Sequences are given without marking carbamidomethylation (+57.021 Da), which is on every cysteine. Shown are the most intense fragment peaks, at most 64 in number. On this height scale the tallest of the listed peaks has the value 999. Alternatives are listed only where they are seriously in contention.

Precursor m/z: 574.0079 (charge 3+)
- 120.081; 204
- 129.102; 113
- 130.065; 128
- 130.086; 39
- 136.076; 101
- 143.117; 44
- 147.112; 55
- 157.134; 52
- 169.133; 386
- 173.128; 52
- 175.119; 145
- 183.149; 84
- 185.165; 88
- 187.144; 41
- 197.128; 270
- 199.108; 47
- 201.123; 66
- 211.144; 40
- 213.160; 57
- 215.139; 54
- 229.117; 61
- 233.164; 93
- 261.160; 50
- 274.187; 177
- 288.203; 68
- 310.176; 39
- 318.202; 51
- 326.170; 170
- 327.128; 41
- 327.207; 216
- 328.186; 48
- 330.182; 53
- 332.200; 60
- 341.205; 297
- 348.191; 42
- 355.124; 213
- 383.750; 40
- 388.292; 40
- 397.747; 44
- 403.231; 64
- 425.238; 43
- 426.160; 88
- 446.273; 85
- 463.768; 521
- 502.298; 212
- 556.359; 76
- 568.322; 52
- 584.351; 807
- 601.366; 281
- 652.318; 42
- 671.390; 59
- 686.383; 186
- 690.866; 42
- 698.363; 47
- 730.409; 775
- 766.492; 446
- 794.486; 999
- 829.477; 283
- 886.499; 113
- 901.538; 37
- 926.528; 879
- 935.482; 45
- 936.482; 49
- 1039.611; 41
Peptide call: LRGGSLPLPVEVVEVR
Posterior probability: 99%
Modifications: none | Theoretical neutral mass: 1719.0043 Da | Mass error: -1.4 ppm | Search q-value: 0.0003 | Precursor neutral mass: 1719.002 Da | Order not fixed by the main ion series: L1-L6
Ions assigned:
  169.133 int. PV-28
  173.128 int. SL-28
  175.119 y1
  183.149 int. LP-28
  197.128 int. PV
  201.123 int. SL
  211.144 int. LP
  229.117 int. VE
  274.187 y2
  310.176 int. VEV-18
  326.170 int. PVE
  328.186 int. VEV
  332.200 b7-18^2
  341.205 b7^2
  397.747 b8^2
  403.231 y3
  425.238 int. PVEV
  446.273 b9^2
  463.768 y8^2
  502.298 y4
  556.359 a6
  584.351 b6
  601.366 y5
  730.409 y6
  766.492 a8
  794.486 b8
  829.477 y7
  926.528 y8
  1039.611 y9

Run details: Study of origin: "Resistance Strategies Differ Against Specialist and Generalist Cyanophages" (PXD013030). Sample details: organism: Synechococcus; treatment: cyanophage infection. The proteins underwent trypsin digestion. Run on Q Exactive, fragmented with HCD.